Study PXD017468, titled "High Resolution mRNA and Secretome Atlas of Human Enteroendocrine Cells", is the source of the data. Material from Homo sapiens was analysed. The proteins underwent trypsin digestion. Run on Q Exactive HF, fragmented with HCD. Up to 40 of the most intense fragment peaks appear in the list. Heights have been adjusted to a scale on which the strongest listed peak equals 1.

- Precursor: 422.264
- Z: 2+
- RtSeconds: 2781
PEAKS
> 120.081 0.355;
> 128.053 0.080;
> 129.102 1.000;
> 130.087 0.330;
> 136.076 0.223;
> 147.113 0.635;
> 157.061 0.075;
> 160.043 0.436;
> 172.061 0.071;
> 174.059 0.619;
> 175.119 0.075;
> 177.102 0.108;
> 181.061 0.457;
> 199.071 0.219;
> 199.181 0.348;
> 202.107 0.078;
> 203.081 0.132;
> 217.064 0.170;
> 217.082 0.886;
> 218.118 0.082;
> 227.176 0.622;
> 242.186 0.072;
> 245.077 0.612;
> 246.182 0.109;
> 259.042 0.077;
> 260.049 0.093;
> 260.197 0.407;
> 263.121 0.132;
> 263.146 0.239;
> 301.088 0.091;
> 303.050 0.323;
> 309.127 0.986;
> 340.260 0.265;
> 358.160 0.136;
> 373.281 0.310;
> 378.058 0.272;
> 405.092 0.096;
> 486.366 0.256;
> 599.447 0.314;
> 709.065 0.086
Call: DELILIK [0.99]
Formula: C39H70N8O12 | Backbone bonds with an ion: 5 of 6 | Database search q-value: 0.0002 | Species: Homo sapiens | Specificity: one end was not made by the enzyme
Marked peaks:
129.102 y1-H2O
130.087 y1-NH3
147.113 y1
217.082 a2
242.186 y2-H2O
245.077 b2
260.197 y2
340.260 internal LIL
358.160 b3
373.281 y3
486.366 y4
599.447 y5